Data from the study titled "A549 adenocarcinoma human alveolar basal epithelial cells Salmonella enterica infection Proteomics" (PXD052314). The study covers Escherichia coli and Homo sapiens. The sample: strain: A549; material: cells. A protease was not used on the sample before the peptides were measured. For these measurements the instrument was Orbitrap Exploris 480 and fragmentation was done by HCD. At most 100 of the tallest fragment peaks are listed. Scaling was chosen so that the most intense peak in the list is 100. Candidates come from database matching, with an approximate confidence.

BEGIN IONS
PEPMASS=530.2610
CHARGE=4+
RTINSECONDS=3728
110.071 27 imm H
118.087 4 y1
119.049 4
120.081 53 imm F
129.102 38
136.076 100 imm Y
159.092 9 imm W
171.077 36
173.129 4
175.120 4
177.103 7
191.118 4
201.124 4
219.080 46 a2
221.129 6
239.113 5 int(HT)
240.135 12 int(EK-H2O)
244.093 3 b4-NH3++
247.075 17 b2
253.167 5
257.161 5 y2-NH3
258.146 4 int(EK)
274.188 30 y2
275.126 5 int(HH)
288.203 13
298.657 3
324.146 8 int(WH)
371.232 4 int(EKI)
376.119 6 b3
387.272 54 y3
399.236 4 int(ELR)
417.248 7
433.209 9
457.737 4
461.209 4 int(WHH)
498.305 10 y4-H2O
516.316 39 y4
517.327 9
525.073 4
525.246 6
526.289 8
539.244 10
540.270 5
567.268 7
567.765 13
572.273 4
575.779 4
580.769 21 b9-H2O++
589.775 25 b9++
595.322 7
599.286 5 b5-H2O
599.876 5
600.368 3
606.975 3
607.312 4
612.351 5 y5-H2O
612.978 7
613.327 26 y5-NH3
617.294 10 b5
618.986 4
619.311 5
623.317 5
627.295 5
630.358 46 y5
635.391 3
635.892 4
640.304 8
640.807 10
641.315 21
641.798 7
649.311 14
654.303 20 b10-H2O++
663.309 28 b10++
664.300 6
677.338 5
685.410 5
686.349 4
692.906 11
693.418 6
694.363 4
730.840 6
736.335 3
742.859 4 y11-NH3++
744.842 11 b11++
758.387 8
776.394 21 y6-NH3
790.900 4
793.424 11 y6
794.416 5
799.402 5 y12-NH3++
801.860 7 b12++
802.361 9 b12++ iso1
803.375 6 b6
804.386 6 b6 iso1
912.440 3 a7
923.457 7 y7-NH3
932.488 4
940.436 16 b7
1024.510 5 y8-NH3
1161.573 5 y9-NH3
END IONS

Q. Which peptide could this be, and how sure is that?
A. DMEKIWHHTFYNELRV (prob. 99%)

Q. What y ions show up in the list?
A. y1, y2, y3, y4, y5 and y6.

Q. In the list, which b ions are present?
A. b2, b3, b5, b6, b7, b9, b10, b11 and b12.